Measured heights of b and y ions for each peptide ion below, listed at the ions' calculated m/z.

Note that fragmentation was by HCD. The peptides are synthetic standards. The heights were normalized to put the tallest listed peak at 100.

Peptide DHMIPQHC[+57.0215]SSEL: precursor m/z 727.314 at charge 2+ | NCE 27
253.093	59	b2
384.134	100	b3
497.218	45	b4
510.213	9	b8^2+
553.729	9	b9^2+
595.239	10	y5
661.766	35	b11^2+
722.329	9	b6
732.298	14	y6
957.409	83	y8
1070.494	16	y9
1201.534	9	y10

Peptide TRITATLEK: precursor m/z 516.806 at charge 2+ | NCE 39
147.113	100	y1
245.647	9	y4^2+
276.155	20	y2
281.166	5	y5^2+
322.690	9	b6^2+
389.239	8	y3
543.325	23	b5
561.324	6	y5
644.373	71	b6
757.457	41	b7
886.499	29	b8

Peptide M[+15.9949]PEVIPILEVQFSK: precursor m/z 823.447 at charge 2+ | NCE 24
147.113	1	y1
234.145	3	y2
245.095	17	b2
374.138	14	b3
381.213	5	y3
473.206	45	b4
509.272	5	y4
530.805	7	y9^2+
586.291	58	b5
587.348	2	y10^2+
608.340	4	y5
683.343	1	b6
701.403	1	y12^2+
737.383	4	y6
749.929	4	y13^2+
796.427	2	b7
850.467	4	y7
909.511	1	b8
963.551	2	y8
1038.554	2	b9
1060.604	100	y9
1137.622	1	b10
1173.688	24	y10
1265.681	1	b11
1272.756	8	y11
1401.799	4	y12
1412.749	1	b12
1498.852	2	y13